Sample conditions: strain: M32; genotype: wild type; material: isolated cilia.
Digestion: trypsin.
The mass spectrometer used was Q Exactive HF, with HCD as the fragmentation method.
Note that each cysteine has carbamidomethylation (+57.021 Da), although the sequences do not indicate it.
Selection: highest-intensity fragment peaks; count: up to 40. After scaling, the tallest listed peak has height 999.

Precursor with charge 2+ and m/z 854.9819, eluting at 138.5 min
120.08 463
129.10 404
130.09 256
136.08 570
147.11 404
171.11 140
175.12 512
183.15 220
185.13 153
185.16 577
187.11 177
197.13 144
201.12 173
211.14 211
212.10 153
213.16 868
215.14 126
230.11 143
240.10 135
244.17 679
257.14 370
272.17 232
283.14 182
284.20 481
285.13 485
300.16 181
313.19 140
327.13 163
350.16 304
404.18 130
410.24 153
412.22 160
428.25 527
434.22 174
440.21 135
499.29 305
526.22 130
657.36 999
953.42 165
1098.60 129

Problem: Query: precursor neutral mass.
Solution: Applying (m/z − 1.00728) × 2 yields 1707.949 Da.

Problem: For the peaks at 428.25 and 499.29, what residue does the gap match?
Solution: The spacing of 71.04 matches alanine (A), whose residue mass is 71.04.

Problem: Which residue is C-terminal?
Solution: That is lysine (K).

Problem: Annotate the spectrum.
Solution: 147.11 = y1 +K | 244.17 = y2 +P | 428.25 = y4 +PS | 499.29 = y5 +A | 657.36 = y7 +SA | 1098.60 = y11 | 213.16 = b2 +LV | 284.20 = b3 +A | 129.10 = y1-H2O | 130.09 = y1-NH3 | 313.19 = y3-H2O | 410.24 = y4-H2O | 185.16 = a2 | 171.11 = VA internal | 185.13 = AL internal | 201.12 = IS internal | 212.10 = SAA-H2O internal | 230.11 = SAA internal | 300.16 = ALD internal

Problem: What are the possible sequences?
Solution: LVALDVEQAISAAPSPK 99%

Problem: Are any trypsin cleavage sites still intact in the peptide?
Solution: None present.

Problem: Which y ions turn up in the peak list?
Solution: y1, y2, y4, y5, y7 and y11.

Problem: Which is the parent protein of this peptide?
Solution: Uncharacterized protein (CHLRE_16g683147v5, A0A2K3CW18), residues 409 to 425.